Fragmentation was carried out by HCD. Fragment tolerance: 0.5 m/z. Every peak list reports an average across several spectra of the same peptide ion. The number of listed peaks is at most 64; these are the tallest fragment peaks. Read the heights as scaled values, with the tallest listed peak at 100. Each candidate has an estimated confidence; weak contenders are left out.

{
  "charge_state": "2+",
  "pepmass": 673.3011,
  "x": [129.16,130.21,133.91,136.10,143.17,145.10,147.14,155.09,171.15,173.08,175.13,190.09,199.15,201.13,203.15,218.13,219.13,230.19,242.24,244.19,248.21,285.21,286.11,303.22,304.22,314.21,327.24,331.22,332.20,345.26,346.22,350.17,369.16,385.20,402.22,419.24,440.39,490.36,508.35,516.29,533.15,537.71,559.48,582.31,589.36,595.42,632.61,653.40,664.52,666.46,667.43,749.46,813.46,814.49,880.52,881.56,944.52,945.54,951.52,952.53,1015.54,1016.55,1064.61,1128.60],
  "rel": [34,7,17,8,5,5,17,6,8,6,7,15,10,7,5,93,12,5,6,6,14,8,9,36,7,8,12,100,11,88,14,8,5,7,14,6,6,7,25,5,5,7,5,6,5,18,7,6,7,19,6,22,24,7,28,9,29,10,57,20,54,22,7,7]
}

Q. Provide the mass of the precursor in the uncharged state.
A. 1344.588 Da. Working: subtract the proton mass 1.00728 from the m/z, then multiply by 2.

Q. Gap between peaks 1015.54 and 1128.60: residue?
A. For a gap of 113.06, the match is leucine or isoleucine (L/I), with residue mass 113.08.

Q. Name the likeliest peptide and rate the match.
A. C[Carbamidomethyl]GIAMM[Oxidation]ASYPTK
Probability: 99%
Competing matches: nothing close

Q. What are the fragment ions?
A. 147.14 (y(1)), 248.21 (y(2)), 345.26 (y(3)), 508.35 (y(4)), 595.42 (y(5)), 666.46 (y(6)), 813.46 (y(7)), 944.52 (y(8)), 1015.54 (y(9)), 1128.60 (y(10)), 218.13 (b(2)), 331.22 (b(3)), 402.22 (b(4)), 533.15 (b(5)), 129.16 (y(1)-H2O), 230.19 (y(2)-H2O), 327.24 (y(3)-H2O), 490.36 (y(4)-H2O), 201.13 (b(2)-NH3), 314.21 (b(3)-NH3), 385.20 (b(4)-NH3), 516.29 (b(5)-NH3), 190.09 (a(2)), 303.22 (a(3)), 664.52 (prec-H2O²⁺), 136.10 (imm(Y)), 667.43 (y(6)+i), 814.49 (y(7)+i), 945.54 (y(8)+i), 1016.55 (y(9)+i)

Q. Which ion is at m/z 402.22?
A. You are looking at b(4) at m/z 402.22, which corresponds to the first 4 residues (CGIA), charge 1+.

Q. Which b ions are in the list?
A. b2, b3, b4 and b5.

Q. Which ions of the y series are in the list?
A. y1, y2, y3, y4, y5, y6, y7, y8, y9 and y10.

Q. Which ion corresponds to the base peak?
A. The signal at m/z 331.22 is annotated b(3): the first 3 residues (CGI), charge 1+.